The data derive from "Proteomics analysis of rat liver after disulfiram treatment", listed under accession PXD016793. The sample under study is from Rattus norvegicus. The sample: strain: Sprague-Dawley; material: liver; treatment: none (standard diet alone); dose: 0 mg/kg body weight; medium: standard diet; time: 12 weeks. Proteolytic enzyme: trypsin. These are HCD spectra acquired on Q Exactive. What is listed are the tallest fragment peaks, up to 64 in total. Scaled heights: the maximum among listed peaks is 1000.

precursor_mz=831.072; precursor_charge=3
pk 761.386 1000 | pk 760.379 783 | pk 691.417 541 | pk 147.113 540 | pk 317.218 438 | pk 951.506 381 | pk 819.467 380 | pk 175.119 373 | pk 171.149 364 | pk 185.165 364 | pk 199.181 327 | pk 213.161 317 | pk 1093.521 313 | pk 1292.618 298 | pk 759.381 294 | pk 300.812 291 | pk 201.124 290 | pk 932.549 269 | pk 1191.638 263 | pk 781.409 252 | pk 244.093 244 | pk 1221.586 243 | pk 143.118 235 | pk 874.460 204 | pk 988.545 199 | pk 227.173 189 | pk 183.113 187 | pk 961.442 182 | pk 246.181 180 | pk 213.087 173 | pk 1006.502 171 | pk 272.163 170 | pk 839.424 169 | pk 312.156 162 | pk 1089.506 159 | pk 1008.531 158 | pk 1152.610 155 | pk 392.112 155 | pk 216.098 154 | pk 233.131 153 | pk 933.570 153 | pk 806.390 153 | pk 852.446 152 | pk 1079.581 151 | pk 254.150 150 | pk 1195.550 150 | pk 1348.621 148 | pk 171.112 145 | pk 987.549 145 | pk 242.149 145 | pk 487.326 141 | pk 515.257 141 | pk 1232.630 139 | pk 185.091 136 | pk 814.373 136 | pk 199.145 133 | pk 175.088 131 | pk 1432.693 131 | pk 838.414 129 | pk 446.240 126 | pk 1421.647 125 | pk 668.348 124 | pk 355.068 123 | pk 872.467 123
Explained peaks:
147.113	y1
171.149	a2
199.145	b2
242.149	int(AVA)
246.181	y2
317.218	y3
392.112	int(DEM(+15.99))
446.240	int(LQGF)
487.326	y5
691.417	y7
781.409	b7
819.467	y8
838.414	b8
932.549	y9
951.506	b9
1008.531	b10
1079.581	y10
1348.621	b13-CH4SO
Likeliest peptide: VVGIHM(+15.99)QGIGC(+57.02)DEM(+15.99)LQGFAVAVK
Posterior probability: 0.90
Alternatives: none in contention
Chemical formula: C107H175N29O33S3 | Matched intensity: 31% | Backbone bonds with an ion: 13 of 22 | From protein: Glutathione reductase (Gsr, P70619) | Order taken from the database: G3-Q7, C11-E13, G17-F18, A19-V20